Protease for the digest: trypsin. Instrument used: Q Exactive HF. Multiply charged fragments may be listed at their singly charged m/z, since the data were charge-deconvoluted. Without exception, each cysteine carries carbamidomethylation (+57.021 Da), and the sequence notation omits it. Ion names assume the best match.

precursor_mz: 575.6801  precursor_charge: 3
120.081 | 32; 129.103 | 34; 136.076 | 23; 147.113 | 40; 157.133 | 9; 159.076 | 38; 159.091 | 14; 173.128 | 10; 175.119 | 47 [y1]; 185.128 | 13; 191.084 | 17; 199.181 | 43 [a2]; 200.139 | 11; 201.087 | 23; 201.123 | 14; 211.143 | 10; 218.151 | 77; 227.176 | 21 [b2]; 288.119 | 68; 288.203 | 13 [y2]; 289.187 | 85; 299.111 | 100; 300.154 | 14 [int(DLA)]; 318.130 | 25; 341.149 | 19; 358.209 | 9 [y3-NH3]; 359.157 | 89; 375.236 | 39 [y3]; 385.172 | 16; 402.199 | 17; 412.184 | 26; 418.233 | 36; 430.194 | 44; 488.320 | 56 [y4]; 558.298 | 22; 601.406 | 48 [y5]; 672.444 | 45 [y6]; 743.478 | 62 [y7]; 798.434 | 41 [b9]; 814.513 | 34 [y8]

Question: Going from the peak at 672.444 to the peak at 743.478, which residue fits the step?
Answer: That is a gap of 71.034, so it matches alanine (A) (residue mass 71.037).

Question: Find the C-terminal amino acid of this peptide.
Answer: That is arginine (R).

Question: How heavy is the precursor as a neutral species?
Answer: By the relation M = (m/z − 1.00728) × 3, M is 1724.018 Da.

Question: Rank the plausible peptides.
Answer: LLAGGASLDLAAALLSLR
Estimated confidence: 99%